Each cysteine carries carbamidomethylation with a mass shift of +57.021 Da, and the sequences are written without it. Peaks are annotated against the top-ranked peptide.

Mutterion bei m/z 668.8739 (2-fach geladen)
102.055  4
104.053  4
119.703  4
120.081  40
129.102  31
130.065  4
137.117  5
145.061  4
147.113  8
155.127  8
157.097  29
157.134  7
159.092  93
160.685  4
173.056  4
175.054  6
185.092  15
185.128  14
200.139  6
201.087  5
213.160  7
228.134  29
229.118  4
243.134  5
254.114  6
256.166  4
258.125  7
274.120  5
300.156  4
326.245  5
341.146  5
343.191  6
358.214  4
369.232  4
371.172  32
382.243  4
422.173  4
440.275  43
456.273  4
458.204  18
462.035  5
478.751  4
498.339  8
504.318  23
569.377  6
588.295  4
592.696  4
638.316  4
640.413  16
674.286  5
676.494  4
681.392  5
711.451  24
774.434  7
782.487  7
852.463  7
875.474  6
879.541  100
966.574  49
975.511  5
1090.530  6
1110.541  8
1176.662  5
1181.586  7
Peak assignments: 498.339 y4, 569.377 y5 +A, 640.413 y6 +A, 711.451 y7 +A, 782.487 y8 +A, 879.541 y9 +P, 440.275 y9 2+, 966.574 y10 +S, 185.092 b2 +[Acetyl]-AA, 371.172 b3 +W, 458.204 b4 +S, 157.097 a2, 258.125 AW internal, 274.120 WS internal, 159.092 Imm-W
Potential peptides:
  [Acetyl]-AAWSPAAAAPLLR (confident)
Modified residues: acetylation on the N-terminus
Molecular formula: C62H97N17O16
Bond coverage: 8 of 12
Source protein: BolA-like protein 3 (BOLA3, Q53S33)
Residues: 2-14
Organism: Homo sapiens
Order taken from the database: A1-A2, P10-R13

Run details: The specimen is from Homo sapiens. Sample details: material: cells; strain: 143B.TK- and its rho0 derivative (mixed); method: SILAC labelling, Q Exactive; silac mix: rho0 cells versus parental 143B.TK- cells. Digestion was done with trypsin. MS2 fragmentation method: HCD.